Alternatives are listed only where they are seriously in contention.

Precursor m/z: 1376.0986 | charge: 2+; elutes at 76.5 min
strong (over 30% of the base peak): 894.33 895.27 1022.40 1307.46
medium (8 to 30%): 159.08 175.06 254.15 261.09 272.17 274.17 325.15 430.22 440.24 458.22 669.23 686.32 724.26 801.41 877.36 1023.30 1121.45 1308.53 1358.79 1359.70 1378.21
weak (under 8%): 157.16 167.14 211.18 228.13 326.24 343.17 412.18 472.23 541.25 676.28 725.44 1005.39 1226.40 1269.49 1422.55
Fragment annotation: y7 = 894.33; y7 iso1 = 895.27; y10 = 1307.46; y8 = 1022.40; y1 = 175.06; y8 iso1 = 1023.30; y9 = 1121.45; y10 iso1 = 1308.53; y5 = 669.23; immonium W = 159.08; y7-17 = 877.36; b5-18 = 472.23; b6 = 676.28; y1-18 = 157.16; y8-17 = 1005.39; y11 = 1422.55
Proposed peptide: FAPSSWIDDYFDWVKPQSSC(+57.02)C(+57.02)R
Conf.: 90%
Next best: n/a
Error: -2.4 ppm
Specificity: one end was not made by the enzyme
Residues the ladder does not order: F1-W6, I7-F11, P16-Q17, S18-C21

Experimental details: The sample analysed here came from Homo sapiens. Sample conditions: run type: fraction series; strain: HCCLM3; material: cultured cells; health: hepatocellular carcinoma; medium: DMEM with 10% fetal bovine serum; extract: whole-cell lysate tryptic peptides, high-pH reversed-phase fractionated; fraction: 1. Protein cleavage by trypsin. Spectra from Q Exactive HF, fragmentation method HCD. Expect fragment mass errors of up to 0.5 m/z.